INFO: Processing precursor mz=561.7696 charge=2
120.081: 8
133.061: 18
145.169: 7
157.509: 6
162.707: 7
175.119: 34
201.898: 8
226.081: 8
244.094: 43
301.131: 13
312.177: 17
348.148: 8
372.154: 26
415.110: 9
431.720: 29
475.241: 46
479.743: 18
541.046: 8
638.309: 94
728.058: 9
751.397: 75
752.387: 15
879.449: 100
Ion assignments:
y1: 175.119
b2-H2O: 226.081
b2: 244.094
internal YH: 301.131
y2: 312.177
b3: 372.154
y6-NH3++: 431.720
y3: 475.241
y4: 638.309
y5: 751.397
y6: 879.449
Leading candidate: DQQLYYHR [very high]
Theoretical neutral mass: 1121.5254 Da
Mass error: -0.7 ppm
Share of listed intensity explained: 80%
Backbone bonds with an ion: 6 of 7
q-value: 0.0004

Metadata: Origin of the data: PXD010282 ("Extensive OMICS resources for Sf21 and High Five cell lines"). Organisms in this study: Spodoptera frugiperda and Trichoplusia ni. The sample: strain: High Five; material: cells; extract: tryptic peptides, high pH reversed-phase prefractionated; method: MaxQuant Andromeda peak list, HCD FTMS. Peptides were generated by digestion with trypsin. The software merged each recognised isotope cluster into one peak at charge 1.